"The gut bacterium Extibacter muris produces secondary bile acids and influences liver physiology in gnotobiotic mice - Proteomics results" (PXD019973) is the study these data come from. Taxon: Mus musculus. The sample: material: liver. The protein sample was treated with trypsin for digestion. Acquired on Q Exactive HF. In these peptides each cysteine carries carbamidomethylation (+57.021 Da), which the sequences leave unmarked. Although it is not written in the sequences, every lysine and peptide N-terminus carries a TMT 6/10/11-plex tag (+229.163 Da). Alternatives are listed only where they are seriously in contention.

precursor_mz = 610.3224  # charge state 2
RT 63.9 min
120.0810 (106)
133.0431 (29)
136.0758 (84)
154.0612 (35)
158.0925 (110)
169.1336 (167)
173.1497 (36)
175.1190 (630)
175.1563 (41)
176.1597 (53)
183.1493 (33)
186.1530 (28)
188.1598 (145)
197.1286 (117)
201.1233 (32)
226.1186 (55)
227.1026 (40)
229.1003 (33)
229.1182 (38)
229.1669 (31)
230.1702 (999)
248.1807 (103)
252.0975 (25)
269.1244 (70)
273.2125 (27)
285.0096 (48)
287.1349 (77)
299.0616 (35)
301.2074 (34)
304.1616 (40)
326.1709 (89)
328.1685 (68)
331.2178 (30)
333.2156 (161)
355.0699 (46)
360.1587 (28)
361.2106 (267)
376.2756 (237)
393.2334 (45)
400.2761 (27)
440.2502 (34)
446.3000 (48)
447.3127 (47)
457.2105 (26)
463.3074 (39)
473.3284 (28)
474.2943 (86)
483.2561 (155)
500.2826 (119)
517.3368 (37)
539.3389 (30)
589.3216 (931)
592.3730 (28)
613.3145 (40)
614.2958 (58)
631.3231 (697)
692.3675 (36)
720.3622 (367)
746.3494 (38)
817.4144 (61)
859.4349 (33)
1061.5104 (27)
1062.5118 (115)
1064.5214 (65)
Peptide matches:
* MIDMPVER (0.99)
Modifications: only the fixed ones | Formula: C49[13C]4H91N12[15N]O15S2 | Intensity explained: 75% | Cleavages seen: 7 of 7 | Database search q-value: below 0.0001 | Protein match: RNA-binding protein with serine-rich domain 1 (Rnps1, Q99M28) | Protein positions: 189-196 | Organism: Mus musculus | Measured neutral mass: 1218.630 Da
Marked peaks: y1-NH3 158.0925, int(PV-CO) 169.1336, y1 175.1190, int(PV) 197.1286, int(ID-CO) 201.1233, int(MP) 229.1003, int(ID) 229.1182, cleaved tag 230.1702, y2-NH3 287.1349, y2 304.1616, int(PVE) 326.1709, int(MPV) 328.1685, a1 333.2156, int(IDM) 360.1587, b1 361.2106, a2 446.3000, int(IDMP) 457.2105, b2 474.2943, y4-NH3 483.2561, y4 500.2826, b3 589.3216, y5-H2O 613.3145, y5-NH3 614.2958, y5 631.3231, a4 692.3675, b4 720.3622, y6 746.3494, b5 817.4144, y7 859.4349